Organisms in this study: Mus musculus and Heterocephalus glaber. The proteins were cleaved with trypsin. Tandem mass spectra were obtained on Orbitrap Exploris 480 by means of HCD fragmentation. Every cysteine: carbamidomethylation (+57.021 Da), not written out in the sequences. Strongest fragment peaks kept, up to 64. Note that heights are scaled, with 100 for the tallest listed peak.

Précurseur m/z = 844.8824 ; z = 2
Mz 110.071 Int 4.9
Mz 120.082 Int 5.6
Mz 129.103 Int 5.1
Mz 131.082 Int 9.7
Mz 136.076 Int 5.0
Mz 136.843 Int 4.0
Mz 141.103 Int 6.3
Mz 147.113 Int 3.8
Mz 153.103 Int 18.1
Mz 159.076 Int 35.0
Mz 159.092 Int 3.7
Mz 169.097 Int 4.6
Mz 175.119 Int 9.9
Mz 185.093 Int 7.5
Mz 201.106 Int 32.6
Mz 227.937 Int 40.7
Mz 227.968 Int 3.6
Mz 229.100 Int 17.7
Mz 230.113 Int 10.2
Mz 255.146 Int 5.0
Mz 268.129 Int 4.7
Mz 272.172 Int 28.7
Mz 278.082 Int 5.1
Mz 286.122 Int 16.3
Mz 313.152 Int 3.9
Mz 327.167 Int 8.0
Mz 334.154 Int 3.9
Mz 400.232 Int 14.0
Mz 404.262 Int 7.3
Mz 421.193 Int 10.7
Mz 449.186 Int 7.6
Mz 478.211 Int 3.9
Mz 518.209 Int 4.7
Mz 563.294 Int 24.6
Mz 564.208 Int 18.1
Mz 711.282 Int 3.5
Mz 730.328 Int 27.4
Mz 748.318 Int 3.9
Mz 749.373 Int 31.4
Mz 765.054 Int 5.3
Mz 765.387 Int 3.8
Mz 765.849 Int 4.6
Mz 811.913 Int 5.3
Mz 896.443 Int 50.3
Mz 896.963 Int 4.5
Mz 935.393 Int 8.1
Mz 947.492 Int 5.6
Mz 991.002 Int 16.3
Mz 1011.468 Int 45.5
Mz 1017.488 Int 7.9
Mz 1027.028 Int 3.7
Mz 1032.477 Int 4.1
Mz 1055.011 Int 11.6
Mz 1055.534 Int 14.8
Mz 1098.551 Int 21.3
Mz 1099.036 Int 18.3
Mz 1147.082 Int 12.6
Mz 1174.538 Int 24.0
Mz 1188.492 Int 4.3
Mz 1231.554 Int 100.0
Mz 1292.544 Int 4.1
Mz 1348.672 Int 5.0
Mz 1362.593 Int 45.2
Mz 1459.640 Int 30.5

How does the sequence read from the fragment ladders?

The precursor at m/z 844.8824 with charge 2+ has a neutral mass of 1687.750 Da.

We read the y series from the C-terminus, starting from water plus a proton (19.018):
y1 175.119: +156.101 = R
y2 272.172: +97.053 = P
y3 400.232: +128.060 = Q
y4 563.294: +163.062 = Y
y5 749.373: +186.079 = W
y6 896.443: +147.070 = F
y7 1011.468: +115.025 = D
y8 1174.538: +163.070 = Y
y9 1231.554: +57.016 = G
y10 1362.593: +131.039 = M
y11 1459.640: +97.047 = P
The last y ion falls 229.12 short of MH+, which corresponds to a gap (could be Q + T, in either order)

b series, N-terminal end first, starting from the mass of a proton (1.007):
b2 159.076: +158.069 = a gap (could be A + S, or G + T, in either order)
b3 230.113: +71.037 = A
b4 327.167: +97.054 = P

Together the steps give (158.069 Da)APMGYDFWYQPR, with each open stretch written as its mass.

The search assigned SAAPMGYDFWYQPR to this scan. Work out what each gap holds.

158.069 = SA (calculated 158.069)
Its calculated mass is 1687.745 Da, and the precursor gives 1687.750.

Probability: 99%
Identified fragments: 120.082 -> immonium F; 131.082 -> a2+; 136.076 -> immonium Y; 141.103 -> internal-AP-CO; 159.076 -> b2+; 159.092 -> immonium W; 169.097 -> internal-AP; 175.119 -> y1+; 201.106 -> internal-PM-CO; 229.100 -> internal-PM; 230.113 -> b3+; 255.146 -> y2-NH3+; 272.172 -> y2+; 286.122 -> internal-PMG; 327.167 -> b4+; 334.154 -> internal-FW; 400.232 -> y3+; 449.186 -> internal-PMGY; 478.211 -> internal-WYQ; 563.294 -> y4+; 564.208 -> internal-PMGYD; 711.282 -> internal-PMGYDF; 730.328 -> y11++; 749.373 -> y5+; 765.849 -> y12++; 896.443 -> y6+; 1011.468 -> y7+; 1174.538 -> y8+; 1231.554 -> y9+; 1362.593 -> y10+; 1459.640 -> y11+